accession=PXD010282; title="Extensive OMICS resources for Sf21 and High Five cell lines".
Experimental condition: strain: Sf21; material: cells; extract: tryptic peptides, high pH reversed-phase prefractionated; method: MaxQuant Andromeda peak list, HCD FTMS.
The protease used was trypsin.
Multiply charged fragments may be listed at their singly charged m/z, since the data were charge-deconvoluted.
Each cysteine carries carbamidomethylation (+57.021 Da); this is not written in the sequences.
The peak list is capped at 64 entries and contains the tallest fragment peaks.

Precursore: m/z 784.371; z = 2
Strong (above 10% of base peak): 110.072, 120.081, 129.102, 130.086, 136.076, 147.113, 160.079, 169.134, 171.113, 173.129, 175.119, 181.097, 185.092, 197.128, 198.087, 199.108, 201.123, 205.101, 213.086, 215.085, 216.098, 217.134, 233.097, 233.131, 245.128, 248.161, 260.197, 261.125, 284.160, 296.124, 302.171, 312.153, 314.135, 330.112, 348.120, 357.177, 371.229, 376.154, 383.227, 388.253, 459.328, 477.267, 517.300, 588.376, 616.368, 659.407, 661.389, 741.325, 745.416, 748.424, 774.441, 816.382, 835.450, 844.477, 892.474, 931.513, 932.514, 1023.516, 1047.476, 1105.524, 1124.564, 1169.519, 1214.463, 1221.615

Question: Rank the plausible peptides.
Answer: M(ox)LDNM(ox)SVEVEQIK, probability 0.99

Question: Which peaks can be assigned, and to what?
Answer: a2+ at 233.13; y1-H2O+ at 129.10; y1+ at 147.11; b2+ at 261.13; y1-NH3+ at 130.09; b2-CH4SO+ at 197.13; y4+ at 517.30; y6+ at 745.42; y2+ at 260.20; b3-CH4SO+ at 312.15; y5+ at 616.37; y7+ at 844.48; y8+ 13C at 932.51; y8+ at 931.51; b3+ at 376.15; internal-VEQ at 357.18; y3-NH3+ at 371.23; y3+ at 388.25

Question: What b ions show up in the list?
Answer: b2 and b3.

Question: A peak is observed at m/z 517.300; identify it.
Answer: The ion observed at m/z 517.300 is y4+. It represents the last 4 residues (EQIK), charge 1+.

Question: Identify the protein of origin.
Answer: CCR4-NOT transcription complex subunit 3 (SFRICE_008479, A0A2H1VQZ7, Spodoptera frugiperda), residues 188 to 200; number of other genes with the same peptide: 1.

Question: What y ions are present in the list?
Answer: y1, y2, y3, y4, y5, y6, y7 and y8.